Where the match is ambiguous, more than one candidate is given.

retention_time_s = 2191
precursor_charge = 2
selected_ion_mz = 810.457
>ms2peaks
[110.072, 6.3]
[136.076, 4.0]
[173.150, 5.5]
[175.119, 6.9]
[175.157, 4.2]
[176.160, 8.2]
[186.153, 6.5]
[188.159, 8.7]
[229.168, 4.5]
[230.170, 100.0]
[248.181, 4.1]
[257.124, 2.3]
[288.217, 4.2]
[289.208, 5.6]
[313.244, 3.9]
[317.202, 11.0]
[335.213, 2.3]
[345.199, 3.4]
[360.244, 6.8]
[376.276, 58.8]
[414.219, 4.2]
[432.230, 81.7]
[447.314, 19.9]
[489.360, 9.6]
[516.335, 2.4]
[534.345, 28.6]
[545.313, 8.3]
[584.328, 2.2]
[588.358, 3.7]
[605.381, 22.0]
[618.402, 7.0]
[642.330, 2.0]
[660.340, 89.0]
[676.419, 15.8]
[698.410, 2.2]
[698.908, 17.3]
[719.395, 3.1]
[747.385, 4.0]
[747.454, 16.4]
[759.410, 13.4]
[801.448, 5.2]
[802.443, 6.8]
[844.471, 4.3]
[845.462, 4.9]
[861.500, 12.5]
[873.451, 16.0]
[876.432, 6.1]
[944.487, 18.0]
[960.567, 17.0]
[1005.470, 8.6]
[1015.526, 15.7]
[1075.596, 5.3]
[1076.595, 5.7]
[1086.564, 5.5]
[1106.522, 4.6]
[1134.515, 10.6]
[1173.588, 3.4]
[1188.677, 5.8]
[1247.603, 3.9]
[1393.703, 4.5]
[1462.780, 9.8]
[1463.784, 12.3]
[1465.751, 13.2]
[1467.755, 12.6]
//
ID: [TMT6plex]-SDIDVNAAASAK[TMT6plex]
Posterior probability: 99%
Elemental formula: C63[13C]8H120N16[15N]2O24
Matched intensity: 73%
Backbone bonds with an ion: 11 of 11
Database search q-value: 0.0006
Organism: Mus musculus
Observed mass: 1618.899 Da
Order taken from the database: none
What each peak is:
- cleaved tag, 230.170
- b4, 660.340
- b2, 432.230
- y1, 376.276
- y3, 534.345
- y4, 605.381
- y2, 447.314
- b7, 944.487
- y8, 960.567
- y6, 747.454
- b6, 873.451
- y5, 676.419
- b8, 1015.526
- b5, 759.410
- y7, 861.500
- b1, 317.202
- b3, 545.313
- y10, 1188.677
- y9 M+1, 1076.595
- a1, 289.208
- b9, 1086.564
- y9, 1075.596
- parent-18^2, 801.448
- a6, 845.462
- y7-17, 844.471
- b2-18, 414.219
- y4-17, 588.358
- b10, 1173.588
- y3-18, 516.335
- internal NAA, 257.124
- b4-18, 642.330

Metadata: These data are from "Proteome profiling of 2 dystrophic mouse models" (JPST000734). The sample comes from Mus musculus. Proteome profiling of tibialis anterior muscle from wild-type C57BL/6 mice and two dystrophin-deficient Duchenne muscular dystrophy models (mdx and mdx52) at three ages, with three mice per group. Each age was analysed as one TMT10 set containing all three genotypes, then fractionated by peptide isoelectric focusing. Recorded for this sample: strain: C57BL/6 background; material: tibialis anterior muscle; health: mixed: healthy and Duchenne muscular dystrophy models; multiplexed genotypes: wild type, mdx, mdx52 (3 mice each); fraction: IEF fraction 22. Protease used: trypsin. Mass spectrometer: Q Exactive. Fragmentation method: HCD.